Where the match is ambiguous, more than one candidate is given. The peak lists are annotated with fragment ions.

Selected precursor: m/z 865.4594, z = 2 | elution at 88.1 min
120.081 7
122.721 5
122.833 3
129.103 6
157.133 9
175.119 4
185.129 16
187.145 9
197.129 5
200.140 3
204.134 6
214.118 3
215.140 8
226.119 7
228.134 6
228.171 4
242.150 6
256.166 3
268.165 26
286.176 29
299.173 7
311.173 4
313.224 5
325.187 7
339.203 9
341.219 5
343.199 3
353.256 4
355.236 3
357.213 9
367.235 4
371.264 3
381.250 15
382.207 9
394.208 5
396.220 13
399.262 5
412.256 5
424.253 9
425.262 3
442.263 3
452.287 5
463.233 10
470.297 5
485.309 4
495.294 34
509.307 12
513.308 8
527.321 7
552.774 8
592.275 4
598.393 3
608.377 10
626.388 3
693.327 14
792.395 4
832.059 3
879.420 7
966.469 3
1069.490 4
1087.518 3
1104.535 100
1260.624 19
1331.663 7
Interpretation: none found
Precursor neutral mass: 1728.904 Da

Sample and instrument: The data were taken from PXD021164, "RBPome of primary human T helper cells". The sample comes from Homo sapiens. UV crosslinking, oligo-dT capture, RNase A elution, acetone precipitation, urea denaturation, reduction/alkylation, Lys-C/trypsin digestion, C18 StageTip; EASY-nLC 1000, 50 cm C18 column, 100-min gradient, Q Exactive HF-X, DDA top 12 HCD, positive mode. The sample: material: CD4+ T helper cells (TH0 culture); treatment: UV crosslinking; extract: oligo-dT RNA interactome capture eluate, RNase treated. The peptides result from digestion with trypsin. Ion dissociation was performed by HCD.